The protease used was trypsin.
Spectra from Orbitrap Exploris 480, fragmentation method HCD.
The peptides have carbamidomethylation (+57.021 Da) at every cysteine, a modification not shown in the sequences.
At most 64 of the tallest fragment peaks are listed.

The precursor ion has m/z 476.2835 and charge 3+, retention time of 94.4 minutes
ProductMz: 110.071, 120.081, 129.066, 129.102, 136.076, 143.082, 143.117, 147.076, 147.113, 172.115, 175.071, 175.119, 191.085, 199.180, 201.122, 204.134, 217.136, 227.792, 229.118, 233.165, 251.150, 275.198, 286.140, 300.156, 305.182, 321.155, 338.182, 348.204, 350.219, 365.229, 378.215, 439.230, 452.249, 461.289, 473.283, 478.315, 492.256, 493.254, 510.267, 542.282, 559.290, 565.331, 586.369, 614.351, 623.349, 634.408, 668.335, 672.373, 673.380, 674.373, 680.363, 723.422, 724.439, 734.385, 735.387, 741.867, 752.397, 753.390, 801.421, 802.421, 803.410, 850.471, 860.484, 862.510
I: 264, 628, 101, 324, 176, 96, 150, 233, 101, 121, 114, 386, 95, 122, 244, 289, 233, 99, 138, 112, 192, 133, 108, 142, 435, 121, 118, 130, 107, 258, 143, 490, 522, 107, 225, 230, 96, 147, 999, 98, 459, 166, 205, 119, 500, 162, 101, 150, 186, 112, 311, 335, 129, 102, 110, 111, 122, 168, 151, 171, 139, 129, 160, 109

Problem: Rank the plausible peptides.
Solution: KVHLVGIDIFTGK (prob. 0.99)

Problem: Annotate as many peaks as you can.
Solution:
120.081,immonium F
452.249,y4
305.182,y3
129.102,y1-H2O
680.363,y6
204.134,y2
110.071,immonium H
365.229,b3
478.315,b4
565.331,y5
634.408,b6
348.204,b3-NH3
850.471,y8
862.510,b8
286.140,internal-GID
350.219,internal-VHL
461.289,b4-NH3
147.113,y1

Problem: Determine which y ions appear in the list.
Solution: y1, y2, y3, y4, y5, y6 and y8.